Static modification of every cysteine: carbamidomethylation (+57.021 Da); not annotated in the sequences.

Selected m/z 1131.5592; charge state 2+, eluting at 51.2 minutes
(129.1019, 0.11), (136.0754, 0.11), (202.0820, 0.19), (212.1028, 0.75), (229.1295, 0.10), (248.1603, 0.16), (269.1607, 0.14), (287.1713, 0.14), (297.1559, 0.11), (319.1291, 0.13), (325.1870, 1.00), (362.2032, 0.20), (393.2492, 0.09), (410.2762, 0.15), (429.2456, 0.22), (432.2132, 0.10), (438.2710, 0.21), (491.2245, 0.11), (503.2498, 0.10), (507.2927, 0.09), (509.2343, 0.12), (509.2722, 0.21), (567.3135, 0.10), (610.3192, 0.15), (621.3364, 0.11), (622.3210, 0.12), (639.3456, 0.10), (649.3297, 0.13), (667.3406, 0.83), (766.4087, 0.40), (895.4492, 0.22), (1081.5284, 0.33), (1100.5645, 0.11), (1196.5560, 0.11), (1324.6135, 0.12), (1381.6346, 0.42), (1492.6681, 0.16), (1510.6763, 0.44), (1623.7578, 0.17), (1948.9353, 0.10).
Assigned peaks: 248.1603 (y2 +TK); 362.2032 (y3 +N); 509.2722 (y4 +F); 610.3192 (y5 +T); 667.3406 (y6 +G); 766.4087 (y7 +V); 895.4492 (y8 +E); 1081.5284 (y9 +W); 1196.5560 (y10 +D); 1324.6135 (y12 +GA); 1381.6346 (y13 +G); 1510.6763 (y14 +E); 1623.7578 (y15 +I); 202.0820 (b3 +GGS); 639.3456 (b7); 129.1019 (y1-H2O); 649.3297 (y6-H2O); 1492.6681 (y14-H2O); 297.1559 (b4-H2O); 509.2343 (b6-NH3); 621.3364 (b7-H2O); 622.3210 (b7-NH3); 212.1028 (int PN); 325.1870 (int LPN); 438.2710 (int LPNL); 567.3135 (int PNLIE)
Best match: GGSLPNLIEGGADWEVGTFNTK [0.99]
Calculated mass: 2261.0964 Da
Explained intensity: 80%
Stretches of unproven order: G1-S3, L4-L7, G11-A12, T21-K22

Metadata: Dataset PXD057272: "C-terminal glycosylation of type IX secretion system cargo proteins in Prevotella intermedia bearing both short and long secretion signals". The sample under study is from Prevotella intermedia ATCC 25611 = DSM 20706. Sample conditions: strain: ATCC 25611; medium: brain-heart infusion and tryptic soy broth with hemin, vitamin K and cysteine; time: 24 h growth. The protease here was trypsin. The mass spectrometer was Orbitrap Fusion Lumos.